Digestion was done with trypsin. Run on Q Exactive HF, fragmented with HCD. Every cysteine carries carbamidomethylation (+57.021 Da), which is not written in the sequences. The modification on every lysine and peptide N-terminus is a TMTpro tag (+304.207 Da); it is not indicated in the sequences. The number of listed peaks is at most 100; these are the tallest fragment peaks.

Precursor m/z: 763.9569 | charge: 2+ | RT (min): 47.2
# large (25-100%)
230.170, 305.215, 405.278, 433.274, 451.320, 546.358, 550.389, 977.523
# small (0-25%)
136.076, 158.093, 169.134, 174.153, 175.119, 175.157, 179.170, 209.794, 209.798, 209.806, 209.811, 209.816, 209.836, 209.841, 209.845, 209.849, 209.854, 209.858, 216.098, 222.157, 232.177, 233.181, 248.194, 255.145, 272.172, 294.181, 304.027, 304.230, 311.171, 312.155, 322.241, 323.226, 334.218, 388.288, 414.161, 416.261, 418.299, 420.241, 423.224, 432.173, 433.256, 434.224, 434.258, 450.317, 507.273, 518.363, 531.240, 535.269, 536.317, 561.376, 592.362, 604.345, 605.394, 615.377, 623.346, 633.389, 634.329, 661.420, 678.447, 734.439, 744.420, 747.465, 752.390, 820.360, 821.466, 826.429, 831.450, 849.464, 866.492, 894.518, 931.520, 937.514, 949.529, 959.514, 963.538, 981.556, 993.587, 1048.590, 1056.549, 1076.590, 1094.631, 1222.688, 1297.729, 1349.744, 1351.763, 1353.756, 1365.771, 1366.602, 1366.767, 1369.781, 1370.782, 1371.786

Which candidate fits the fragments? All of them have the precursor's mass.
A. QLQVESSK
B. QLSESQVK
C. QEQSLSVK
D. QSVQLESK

Best fit: B

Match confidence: confident, 99%
Identified fragments: 216.098: internal-SQ, 305.215: intact tag, 405.278: a1, 432.173: internal-SESQ, 433.274: b1, 451.320: y1, 518.363: a2, 546.358: b2, 550.389: y2, 605.394: a3, 615.377: b3-H2O, 633.389: b3, 661.420: y3-NH3, 678.447: y3, 744.420: b4-H2O, 747.465: y4-H2O, 821.466: a5, 831.450: b5-H2O, 849.464: b5, 894.518: y5, 949.529: a6, 959.514: b6-H2O, 963.538: y6-H2O, 977.523: b6, 981.556: y6, 1048.590: a7, 1076.590: b7, 1094.631: y7